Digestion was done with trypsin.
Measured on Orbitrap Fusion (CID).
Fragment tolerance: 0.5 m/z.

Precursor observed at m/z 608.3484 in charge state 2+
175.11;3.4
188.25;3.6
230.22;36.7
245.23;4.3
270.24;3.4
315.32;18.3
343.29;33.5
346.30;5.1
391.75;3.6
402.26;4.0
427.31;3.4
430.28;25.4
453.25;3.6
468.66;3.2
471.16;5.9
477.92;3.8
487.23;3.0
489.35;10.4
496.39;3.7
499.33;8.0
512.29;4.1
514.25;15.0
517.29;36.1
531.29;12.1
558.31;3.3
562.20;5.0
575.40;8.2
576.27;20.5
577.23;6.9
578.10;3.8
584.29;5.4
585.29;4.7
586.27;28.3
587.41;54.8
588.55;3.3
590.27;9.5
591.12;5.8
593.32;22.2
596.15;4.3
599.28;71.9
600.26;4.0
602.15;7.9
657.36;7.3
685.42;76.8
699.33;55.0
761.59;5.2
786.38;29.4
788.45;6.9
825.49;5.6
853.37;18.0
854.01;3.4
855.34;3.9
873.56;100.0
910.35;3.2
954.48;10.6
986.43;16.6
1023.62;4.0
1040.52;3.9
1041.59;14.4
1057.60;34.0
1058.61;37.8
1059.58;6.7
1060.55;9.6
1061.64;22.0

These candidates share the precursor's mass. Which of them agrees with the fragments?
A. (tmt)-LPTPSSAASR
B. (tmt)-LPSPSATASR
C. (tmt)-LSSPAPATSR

Select C ((tmt)-LSSPAPATSR). Number of matched b and y ions: 6 for A, 5 for B and 13 for C.

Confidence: 99%
Fragment annotation: {"y1 +R": 175.11, "y5": 531.29, "y7 +PA": 699.33, "y8 +S": 786.38, "y9 +S": 873.56, "b1 +(tmt)-L": 343.29, "b2 +S": 430.28, "b3 +S": 517.29, "b5 +PA": 685.42, "b7 +PA": 853.37, "b8 +T": 954.48, "b9 +S": 1041.59, "y5-17": 514.25, "y6-18": 584.29, "y9-18": 855.34, "b3-18": 499.33, "b9-18": 1023.62, "a1": 315.32, "a2": 402.26, "a3": 489.35, "a4": 586.27, "a5": 657.36, "a7": 825.49, "precursor-18^2": 599.28}